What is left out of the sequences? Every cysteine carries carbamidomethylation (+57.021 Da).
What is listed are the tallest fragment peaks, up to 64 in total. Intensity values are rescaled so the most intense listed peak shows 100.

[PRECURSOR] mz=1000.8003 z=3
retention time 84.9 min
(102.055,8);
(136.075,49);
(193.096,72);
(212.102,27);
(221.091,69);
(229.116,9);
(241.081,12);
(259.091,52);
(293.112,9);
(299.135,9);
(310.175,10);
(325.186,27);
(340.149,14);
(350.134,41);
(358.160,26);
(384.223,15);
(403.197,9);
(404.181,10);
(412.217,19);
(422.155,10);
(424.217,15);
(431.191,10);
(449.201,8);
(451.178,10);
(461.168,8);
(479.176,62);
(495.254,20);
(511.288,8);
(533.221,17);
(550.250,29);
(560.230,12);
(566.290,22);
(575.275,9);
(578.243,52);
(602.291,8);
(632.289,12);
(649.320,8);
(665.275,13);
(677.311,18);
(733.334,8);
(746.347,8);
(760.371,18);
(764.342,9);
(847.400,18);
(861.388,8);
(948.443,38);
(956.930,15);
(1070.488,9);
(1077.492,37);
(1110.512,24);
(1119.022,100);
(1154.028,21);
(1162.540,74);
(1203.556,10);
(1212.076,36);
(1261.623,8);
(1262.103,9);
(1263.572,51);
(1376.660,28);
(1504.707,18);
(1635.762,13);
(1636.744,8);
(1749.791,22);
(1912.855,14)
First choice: GYEEVVSPNIYNMQLWETSGHAANYK (99%)
Modified residues: none | Elemental formula: C134H194N34O43S | Monoisotopic mass: 2999.3760 Da | Mass error: +1.0 ppm | Protein: threonine--tRNA ligase (Mp_1g23020, A0AAF6ATB1) | Protein positions: 375-400 | Neutral mass: 2999.379 Da | Order not fixed by the main ion series: G1-Y2, N9-I10, G20-H21, Y25-K26
Peak assignments:
(102.055,8) (Imm-E);
(136.075,49) (Imm-Y);
(193.096,72) (a2);
(212.102,27) (PN internal);
(221.091,69) (b2);
(229.116,9) (EV internal);
(241.081,12) (EE-18 internal);
(259.091,52) (EE internal);
(293.112,9) (YE internal);
(299.135,9) (SPN internal);
(310.175,10) (y2);
(325.186,27) (PNI internal);
(340.149,14) (EEV-18 internal);
(350.134,41) (b3);
(358.160,26) (EEV internal);
(384.223,15) (n/a);
(403.197,9) (n/a);
(404.181,10) (n/a);
(412.217,19) (SPNI internal);
(422.155,10) (YEE internal);
(424.217,15) (y3);
(431.191,10) (n/a);
(449.201,8) (n/a);
(451.178,10) (a4);
(461.168,8) (b4-18);
(479.176,62) (b4);
(495.254,20) (y4);
(511.288,8) (n/a);
(533.221,17) (n/a);
(550.250,29) (a5);
(560.230,12) (b5-18);
(566.290,22) (y5);
(575.275,9) (n/a);
(578.243,52) (b5);
(602.291,8) (PNIYN internal);
(632.289,12) (y11(2+));
(649.320,8) (a6);
(665.275,13) (n/a);
(677.311,18) (b6);
(733.334,8) (PNIYNM internal);
(746.347,8) (n/a);
(760.371,18) (y7);
(764.342,9) (b7);
(847.400,18) (y8);
(861.388,8) (b8);
(948.443,38) (y9);
(956.930,15) (y16(2+));
(1070.488,9) (y18(2+));
(1077.492,37) (y10);
(1110.512,24) (y19-17(2+));
(1119.022,100) (y19(2+));
(1154.028,21) (y20-17(2+));
(1162.540,74) (y20(2+));
(1203.556,10) (y21-17(2+));
(1212.076,36) (y21(2+));
(1261.623,8) (n/a);
(1262.103,9) (n/a);
(1263.572,51) (y11);
(1376.660,28) (y12);
(1504.707,18) (y13);
(1635.762,13) (y14);
(1636.744,8) (n/a);
(1749.791,22) (y15);
(1912.855,14) (y16)

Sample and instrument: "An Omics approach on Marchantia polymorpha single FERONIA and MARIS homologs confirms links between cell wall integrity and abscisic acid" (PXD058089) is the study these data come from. Species: Marchantia polymorpha. Recorded for this sample: run type: fraction series; material: thallus with rhizoids; pooled conditions: Tak-1, Tak-2, Mpfer-1, Mpmri-1; extract: strong cation exchange fractionation; fraction: SCX fraction 8. Cleavage enzyme: trypsin. The instrument was Q Exactive Plus, and the fragmentation method was HCD.